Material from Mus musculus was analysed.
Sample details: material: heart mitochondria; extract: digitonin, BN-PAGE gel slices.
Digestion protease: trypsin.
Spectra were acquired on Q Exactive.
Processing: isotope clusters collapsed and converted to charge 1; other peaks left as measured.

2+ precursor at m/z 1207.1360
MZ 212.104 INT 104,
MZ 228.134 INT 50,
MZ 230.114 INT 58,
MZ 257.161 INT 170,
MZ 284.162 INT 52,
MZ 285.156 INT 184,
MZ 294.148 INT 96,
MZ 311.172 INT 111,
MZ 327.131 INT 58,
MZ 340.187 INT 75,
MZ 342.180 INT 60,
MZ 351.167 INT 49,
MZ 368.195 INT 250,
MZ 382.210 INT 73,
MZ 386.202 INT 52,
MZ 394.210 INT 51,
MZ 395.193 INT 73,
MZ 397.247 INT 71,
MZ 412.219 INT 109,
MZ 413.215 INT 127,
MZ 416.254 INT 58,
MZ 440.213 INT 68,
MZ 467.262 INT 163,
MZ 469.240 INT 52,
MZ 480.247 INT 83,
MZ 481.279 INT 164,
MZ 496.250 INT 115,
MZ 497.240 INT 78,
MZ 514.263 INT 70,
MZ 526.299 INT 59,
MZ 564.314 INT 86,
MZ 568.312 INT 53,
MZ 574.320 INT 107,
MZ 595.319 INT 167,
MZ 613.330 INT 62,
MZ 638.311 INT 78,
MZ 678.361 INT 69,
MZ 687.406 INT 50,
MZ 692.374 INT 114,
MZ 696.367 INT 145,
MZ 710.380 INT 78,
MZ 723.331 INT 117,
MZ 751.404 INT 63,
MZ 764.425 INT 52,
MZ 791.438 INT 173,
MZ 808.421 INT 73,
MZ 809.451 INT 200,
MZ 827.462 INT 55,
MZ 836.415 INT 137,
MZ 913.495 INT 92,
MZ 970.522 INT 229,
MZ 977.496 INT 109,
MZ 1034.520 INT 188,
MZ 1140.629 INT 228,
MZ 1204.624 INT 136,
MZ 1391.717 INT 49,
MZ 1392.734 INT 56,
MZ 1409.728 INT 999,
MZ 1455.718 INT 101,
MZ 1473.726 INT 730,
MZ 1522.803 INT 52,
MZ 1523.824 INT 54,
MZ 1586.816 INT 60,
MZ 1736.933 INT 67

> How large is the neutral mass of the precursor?
Evaluating 2 × (m/z − 1.00728) gives 2412.257 Da.

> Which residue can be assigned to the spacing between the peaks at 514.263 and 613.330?
A gap of 99.067 fits valine (V), residue mass 99.068.

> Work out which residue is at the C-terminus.
Lysine [K].

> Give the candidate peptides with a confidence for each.
AGGVQTVTLIPGDGIGPEISASVM(ox)K
Estimated confidence: high

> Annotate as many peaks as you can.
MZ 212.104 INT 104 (unassigned),
MZ 228.134 INT 50 (int. GIG),
MZ 230.114 INT 58 (unassigned),
MZ 257.161 INT 170 (a4),
MZ 284.162 INT 52 (unassigned),
MZ 285.156 INT 184 (b4),
MZ 294.148 INT 96 (y2),
MZ 311.172 INT 111 (unassigned),
MZ 327.131 INT 58 (int. PGDG),
MZ 340.187 INT 75 (int. PEI),
MZ 342.180 INT 60 (int. GGVQ),
MZ 351.167 INT 49 (unassigned),
MZ 368.195 INT 250 (unassigned),
MZ 382.210 INT 73 (unassigned),
MZ 386.202 INT 52 (int. GVQT),
MZ 394.210 INT 51 (unassigned),
MZ 395.193 INT 73 (unassigned),
MZ 397.247 INT 71 (unassigned),
MZ 412.219 INT 109 (unassigned),
MZ 413.215 INT 127 (b5),
MZ 416.254 INT 58 (y4-CH4SO),
MZ 440.213 INT 68 (int. PGDGI),
MZ 467.262 INT 163 (unassigned),
MZ 469.240 INT 52 (unassigned),
MZ 480.247 INT 83 (y4),
MZ 481.279 INT 164 (unassigned),
MZ 496.250 INT 115 (b6-H2O),
MZ 497.240 INT 78 (b6-NH3),
MZ 514.263 INT 70 (b6),
MZ 526.299 INT 59 (unassigned),
MZ 564.314 INT 86 (unassigned),
MZ 568.312 INT 53 (unassigned),
MZ 574.320 INT 107 (y6-CH4SO),
MZ 595.319 INT 167 (b7-H2O),
MZ 613.330 INT 62 (b7),
MZ 638.311 INT 78 (unassigned),
MZ 678.361 INT 69 (unassigned),
MZ 687.406 INT 50 (y7-CH4SO),
MZ 692.374 INT 114 (unassigned),
MZ 696.367 INT 145 (b8-H2O),
MZ 710.380 INT 78 (unassigned),
MZ 723.331 INT 117 (unassigned),
MZ 751.404 INT 63 (y7),
MZ 764.425 INT 52 (unassigned),
MZ 791.438 INT 173 (unassigned),
MZ 808.421 INT 73 (unassigned),
MZ 809.451 INT 200 (b9-H2O),
MZ 827.462 INT 55 (b9),
MZ 836.415 INT 137 (unassigned),
MZ 913.495 INT 92 (y9-CH4SO),
MZ 970.522 INT 229 (y10-CH4SO),
MZ 977.496 INT 109 (y9),
MZ 1034.520 INT 188 (y10),
MZ 1140.629 INT 228 (y12-CH4SO),
MZ 1204.624 INT 136 (y12),
MZ 1391.717 INT 49 (unassigned),
MZ 1392.734 INT 56 (unassigned),
MZ 1409.728 INT 999 (y15-CH4SO),
MZ 1455.718 INT 101 (y15-H2O),
MZ 1473.726 INT 730 (y15),
MZ 1522.803 INT 52 (y16-CH4SO),
MZ 1523.824 INT 54 (unassigned),
MZ 1586.816 INT 60 (y16),
MZ 1736.933 INT 67 (y18-CH4SO)

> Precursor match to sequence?
From the calculated m/z, 1207.1358, an error of +0.2 ppm follows.

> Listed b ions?
b4, b5, b6, b7 and b9.

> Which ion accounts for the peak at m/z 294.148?
The ion y2 gives the peak at m/z 294.148; it corresponds to the last 2 residues (MK), charge 1+.

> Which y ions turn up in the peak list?
y2, y4, y7, y9, y10, y12, y15 and y16.